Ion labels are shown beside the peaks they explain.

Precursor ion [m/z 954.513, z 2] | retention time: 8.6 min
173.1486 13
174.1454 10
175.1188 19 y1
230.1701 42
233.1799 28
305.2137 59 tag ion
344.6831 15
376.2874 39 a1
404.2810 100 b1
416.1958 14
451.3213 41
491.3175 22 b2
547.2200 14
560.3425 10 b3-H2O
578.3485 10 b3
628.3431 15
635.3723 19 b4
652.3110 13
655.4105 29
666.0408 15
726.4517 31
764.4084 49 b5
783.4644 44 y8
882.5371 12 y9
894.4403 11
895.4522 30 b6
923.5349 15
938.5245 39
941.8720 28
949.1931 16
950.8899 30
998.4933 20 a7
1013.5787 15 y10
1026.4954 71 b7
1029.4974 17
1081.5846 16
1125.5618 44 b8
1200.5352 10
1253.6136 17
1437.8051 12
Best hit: [+304.2071]-VSSGEMMVGGLAPGRR
Estimated confidence: probable, 90%
Mods: a TMTpro tag on the N-terminus | Elemental formula: C73[13C]7H139N23[15N]2O24S2 | Share of listed intensity explained: 53% | Backbone bonds with an ion: 9 of 15 | Source protein: Glial fibrillary acidic protein (GFAP, P14136) | Location: 15-30 | Precursor neutral mass: 1907.011 Da | Specificity: one end was not made by the enzyme

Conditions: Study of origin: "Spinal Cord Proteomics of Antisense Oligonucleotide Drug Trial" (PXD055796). The material is from Homo sapiens. Post-mortem spinal cord tissue from C9orf72 ALS patients treated with the antisense oligonucleotide BIIB078, untreated C9orf72 ALS cases and controls was profiled by global proteomics to assess target engagement and proteome changes. Samples were TMT-multiplexed in two batches, each fractionated offline by high-pH reversed-phase chromatography. Sample details: run type: fraction series; material: spinal cord tissue; extract: high-pH reversed-phase peptide fraction; fraction: 06. The protease used was trypsin. These are HCD spectra acquired on Orbitrap Astral.